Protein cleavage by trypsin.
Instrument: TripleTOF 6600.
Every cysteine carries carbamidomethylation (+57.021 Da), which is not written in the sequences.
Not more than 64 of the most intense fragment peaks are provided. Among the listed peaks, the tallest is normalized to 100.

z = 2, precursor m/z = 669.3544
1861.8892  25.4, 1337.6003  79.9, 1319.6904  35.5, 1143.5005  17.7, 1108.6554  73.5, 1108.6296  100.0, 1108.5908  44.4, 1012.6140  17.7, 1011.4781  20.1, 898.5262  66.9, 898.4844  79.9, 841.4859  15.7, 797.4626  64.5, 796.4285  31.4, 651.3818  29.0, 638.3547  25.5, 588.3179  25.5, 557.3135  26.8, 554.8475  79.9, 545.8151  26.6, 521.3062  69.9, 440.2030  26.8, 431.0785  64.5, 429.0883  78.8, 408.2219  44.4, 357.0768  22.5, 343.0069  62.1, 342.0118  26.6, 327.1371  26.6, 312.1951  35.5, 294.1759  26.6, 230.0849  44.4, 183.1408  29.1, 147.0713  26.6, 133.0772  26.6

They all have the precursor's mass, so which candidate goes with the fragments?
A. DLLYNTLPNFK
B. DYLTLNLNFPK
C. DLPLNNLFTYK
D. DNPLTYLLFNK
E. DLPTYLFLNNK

Pick D, DNPLTYLLFNK. The b and y ion matches total 2 for A, 0 for B, 0 for C, 8 for D and 0 for E.

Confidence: 0.99
Ions assigned: 230.08 -> b(2) | 294.18 -> int. PLT-H2O | 312.20 -> int. PLT | 327.14 -> b(3) | 408.22 -> y(3) | 440.20 -> b(4) | 521.31 -> y(4) | 545.82 -> y(9)-H2O²⁺ | 797.46 -> y(6) | 898.48 -> y(7) | 1108.63 -> y(9)